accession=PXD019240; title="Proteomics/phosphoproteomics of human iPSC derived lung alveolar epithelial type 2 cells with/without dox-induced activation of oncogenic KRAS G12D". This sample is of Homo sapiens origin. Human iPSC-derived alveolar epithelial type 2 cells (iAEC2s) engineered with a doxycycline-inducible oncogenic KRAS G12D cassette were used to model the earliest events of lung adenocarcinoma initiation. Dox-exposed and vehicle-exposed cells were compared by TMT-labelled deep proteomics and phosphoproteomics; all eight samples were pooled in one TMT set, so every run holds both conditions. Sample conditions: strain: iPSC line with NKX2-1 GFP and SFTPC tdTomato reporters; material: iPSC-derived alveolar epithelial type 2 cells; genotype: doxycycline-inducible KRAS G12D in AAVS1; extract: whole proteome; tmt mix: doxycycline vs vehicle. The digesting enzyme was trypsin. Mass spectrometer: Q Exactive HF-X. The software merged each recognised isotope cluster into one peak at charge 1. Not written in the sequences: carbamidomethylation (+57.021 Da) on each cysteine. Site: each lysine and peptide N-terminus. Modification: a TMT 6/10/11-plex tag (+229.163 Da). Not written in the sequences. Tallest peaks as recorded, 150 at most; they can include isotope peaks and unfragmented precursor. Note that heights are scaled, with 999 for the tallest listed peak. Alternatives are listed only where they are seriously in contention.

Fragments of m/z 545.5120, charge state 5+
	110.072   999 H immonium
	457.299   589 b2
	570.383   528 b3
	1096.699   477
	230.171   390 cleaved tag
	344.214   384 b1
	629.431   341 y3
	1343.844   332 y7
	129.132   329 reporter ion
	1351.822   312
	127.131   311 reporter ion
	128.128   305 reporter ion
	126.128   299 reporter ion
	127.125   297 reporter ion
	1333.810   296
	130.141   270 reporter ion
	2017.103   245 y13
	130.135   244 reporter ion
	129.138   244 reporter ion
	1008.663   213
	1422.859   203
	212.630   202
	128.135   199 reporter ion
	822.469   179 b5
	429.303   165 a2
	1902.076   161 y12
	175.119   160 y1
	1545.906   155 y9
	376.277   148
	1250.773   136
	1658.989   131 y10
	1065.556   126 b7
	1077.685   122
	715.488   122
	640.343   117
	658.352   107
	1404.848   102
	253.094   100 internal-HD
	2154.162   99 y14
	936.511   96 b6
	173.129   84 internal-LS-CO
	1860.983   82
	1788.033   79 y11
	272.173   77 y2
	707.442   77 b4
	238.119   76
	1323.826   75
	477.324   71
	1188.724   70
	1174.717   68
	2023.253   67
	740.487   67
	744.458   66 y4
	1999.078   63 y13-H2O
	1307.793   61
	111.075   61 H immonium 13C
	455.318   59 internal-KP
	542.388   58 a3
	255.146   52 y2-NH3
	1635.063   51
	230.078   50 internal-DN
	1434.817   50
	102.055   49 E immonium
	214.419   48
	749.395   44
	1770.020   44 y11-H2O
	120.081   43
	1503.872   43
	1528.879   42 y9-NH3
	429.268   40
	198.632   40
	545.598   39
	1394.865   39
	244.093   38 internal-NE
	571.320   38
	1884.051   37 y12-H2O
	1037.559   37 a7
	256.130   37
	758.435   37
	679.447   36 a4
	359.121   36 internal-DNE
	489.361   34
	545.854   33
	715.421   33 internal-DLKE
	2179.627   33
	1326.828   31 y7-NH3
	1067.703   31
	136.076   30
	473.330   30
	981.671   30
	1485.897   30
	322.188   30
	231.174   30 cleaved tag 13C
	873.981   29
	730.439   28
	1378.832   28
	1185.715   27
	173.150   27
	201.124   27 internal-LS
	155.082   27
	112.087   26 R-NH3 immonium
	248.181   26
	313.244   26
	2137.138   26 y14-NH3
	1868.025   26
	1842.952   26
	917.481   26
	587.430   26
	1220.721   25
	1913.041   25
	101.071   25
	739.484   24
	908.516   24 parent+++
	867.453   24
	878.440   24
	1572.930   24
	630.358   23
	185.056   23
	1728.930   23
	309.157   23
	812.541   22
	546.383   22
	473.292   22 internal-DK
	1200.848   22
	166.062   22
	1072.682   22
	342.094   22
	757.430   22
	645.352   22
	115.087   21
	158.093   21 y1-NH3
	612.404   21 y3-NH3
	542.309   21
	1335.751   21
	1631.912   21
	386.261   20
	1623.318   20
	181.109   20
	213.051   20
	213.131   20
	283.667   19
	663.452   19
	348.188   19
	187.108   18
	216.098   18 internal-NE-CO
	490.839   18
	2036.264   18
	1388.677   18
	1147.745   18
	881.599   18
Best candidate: NLLHDNELSDLKEDKPR
P(correct): 0.99
Also possible: n/a
Formula: C110[13C]12H202N29[15N]3O37; Cleavages seen: 13 of 16; Protein: BRCA1-associated RING domain protein 1 (BARD1, Q99728); Protein positions: 113-129